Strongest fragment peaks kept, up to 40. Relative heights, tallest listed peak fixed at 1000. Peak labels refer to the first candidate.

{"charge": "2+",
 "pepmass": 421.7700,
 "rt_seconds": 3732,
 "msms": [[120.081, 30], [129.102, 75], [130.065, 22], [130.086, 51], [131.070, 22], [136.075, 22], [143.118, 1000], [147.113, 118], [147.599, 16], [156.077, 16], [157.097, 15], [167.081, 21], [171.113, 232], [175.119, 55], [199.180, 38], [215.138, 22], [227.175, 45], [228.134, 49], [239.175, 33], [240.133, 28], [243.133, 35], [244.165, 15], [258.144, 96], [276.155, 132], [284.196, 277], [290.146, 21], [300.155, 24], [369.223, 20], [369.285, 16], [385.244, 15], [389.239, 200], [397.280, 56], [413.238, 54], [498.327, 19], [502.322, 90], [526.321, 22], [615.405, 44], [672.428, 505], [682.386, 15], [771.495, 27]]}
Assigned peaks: 147.113 is y1 +K | 276.155 is y2 +E | 389.239 is y3 +L | 502.322 is y4 +I | 615.405 is y5 +L | 672.428 is y6 +G | 771.495 is y7 +V | 171.113 is b2 +AV | 228.134 is b3 +G | 129.102 is y1-H2O | 130.086 is y1-NH3 | 258.144 is y2-H2O | 143.118 is a2 | 157.097 is int VG | 199.180 is int LI-CO | 215.138 is int LE-CO | 227.175 is int LI | 243.133 is int LE | 284.196 is int GLI | 397.280 is int GLIL
Shortlist: {"AVGLILEK": "very high"}
Precursor error: -2.2 ppm; Intensity explained: 86%; Bond coverage: 7 of 7; Observed mass: 841.525 Da; Termini: one end was not made by the enzyme; Residues whose order the peaks leave open: none

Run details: Organism(s): Marchantia polymorpha. Peptides were generated by digestion with trypsin. Mass spectrometer Orbitrap Exploris 480, fragmentation HCD.